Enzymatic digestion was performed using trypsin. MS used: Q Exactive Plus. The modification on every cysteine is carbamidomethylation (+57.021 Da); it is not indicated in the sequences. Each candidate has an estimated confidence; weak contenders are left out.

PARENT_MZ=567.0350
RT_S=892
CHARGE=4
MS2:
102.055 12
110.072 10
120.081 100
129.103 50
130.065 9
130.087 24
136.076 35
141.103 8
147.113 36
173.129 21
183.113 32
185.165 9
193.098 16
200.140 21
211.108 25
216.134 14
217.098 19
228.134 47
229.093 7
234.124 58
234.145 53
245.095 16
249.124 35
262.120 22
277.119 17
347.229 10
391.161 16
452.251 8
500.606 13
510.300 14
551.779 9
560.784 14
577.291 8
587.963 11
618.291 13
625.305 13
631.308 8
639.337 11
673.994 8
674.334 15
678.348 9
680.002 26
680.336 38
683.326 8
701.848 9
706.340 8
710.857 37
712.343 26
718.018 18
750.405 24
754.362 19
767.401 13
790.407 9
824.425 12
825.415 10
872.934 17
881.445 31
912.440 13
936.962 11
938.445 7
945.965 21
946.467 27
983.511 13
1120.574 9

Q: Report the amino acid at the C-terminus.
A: That is lysine (K).

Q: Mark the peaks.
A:
F immonium 120.081
int. NF-CO 234.124
y2 234.145
y1-H2O 129.103
b2 228.134
y17+++ isotope 680.336
y12++ 710.857
y1 147.113
Y immonium 136.076
int. FE-CO 249.124
y15++ 881.445
y16++ isotope 946.467
y17+++ 680.002
b2-NH3 211.108
y1-NH3 130.087
int. NF 262.120
y16++ 945.965
a2 200.140
y6 754.362
y18+++ 718.018
y15-NH3++ 872.934
int. FE 277.119
int. NFE 391.161
y4 510.300
y9++ 560.784
y2-H2O 216.134
y13++ 767.401
y8 983.511
b5 618.291
y14++ 824.425
E immonium 102.055
y16-H2O++ 936.962
y15+++ 587.963
y5 639.337
y3 347.229
H immonium 110.072
y9-H2O++ 551.779
y12-H2O++ 701.848
y9 1120.574
b12-H2O++ 683.326
int. NN 229.093

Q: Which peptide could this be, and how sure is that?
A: INFENNLGKDHTKDEYLSK
How sure: confident
Probably co-isolated: GYSFTTTAER [z=2] - y5 577.291, y6 678.348, y7 825.415, y8 912.440